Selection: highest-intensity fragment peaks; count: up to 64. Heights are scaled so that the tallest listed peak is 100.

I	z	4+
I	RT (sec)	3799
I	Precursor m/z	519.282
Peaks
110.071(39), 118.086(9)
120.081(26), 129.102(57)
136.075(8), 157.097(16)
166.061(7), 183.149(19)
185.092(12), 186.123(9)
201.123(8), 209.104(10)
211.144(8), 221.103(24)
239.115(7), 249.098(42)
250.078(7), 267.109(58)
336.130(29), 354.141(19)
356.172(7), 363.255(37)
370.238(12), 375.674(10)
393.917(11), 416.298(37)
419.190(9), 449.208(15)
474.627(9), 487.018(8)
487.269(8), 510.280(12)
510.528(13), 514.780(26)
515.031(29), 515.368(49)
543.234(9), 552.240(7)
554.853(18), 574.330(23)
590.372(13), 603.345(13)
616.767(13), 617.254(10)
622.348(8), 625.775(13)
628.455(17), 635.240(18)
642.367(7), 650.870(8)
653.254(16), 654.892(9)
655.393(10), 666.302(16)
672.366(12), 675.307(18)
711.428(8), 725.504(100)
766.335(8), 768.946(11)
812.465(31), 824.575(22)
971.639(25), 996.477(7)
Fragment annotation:
416.30  y3 +KRL
515.37  y4 +V
628.46  y5 +L
725.50  y6 +P
363.26  y6++
824.58  y7 +V
971.64  y8 +F
554.85  y9++ +H
370.24  y9+++
590.37  y10++ +A
393.92  y10+++
654.89  y11++ +E
711.43  y12++ +L
474.63  y12+++
768.95  y13++ +D
812.47  y14++ +S
574.33  y15+++ +P
603.35  y16+++ +S
487.02  y17++++ +H
267.11  b2 +EH
354.14  b3 +S
653.25  b6 +PSD
766.34  b7 +L
552.24  b10++ +EAH
625.78  b11++ +F
675.31  b12++ +V
249.10  b2-H2O
336.13  b3-H2O
635.24  b6-H2O
543.23  b10-H2O++
616.77  b11-H2O++
666.30  b12-H2O++
239.12  a2
514.78  parent-H2O++++
515.03  parent-NH3++++
157.10  int SP-CO
183.15  int PL-CO
185.09  int SP
209.10  int AH
211.14  int PL
356.17  int AHF
110.07  H immonium
120.08  F immonium
487.27  y17++++ isotope
655.39  y11++ isotope
Match: EHSPSDLEAHFVPLVKRL (prob. 0.99)
Modified residues: none | Molecular formula: C94H148N26O27 | Intensity explained: 80% | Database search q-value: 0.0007 | Order taken from the database: K16-L18

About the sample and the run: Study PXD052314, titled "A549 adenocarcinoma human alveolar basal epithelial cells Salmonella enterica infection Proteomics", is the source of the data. Species listed for the study: Escherichia coli and Homo sapiens. The sample: strain: A549; material: cells. Prep note: protease digestion skipped. Instrument and fragmentation method: Orbitrap Exploris 480, HCD.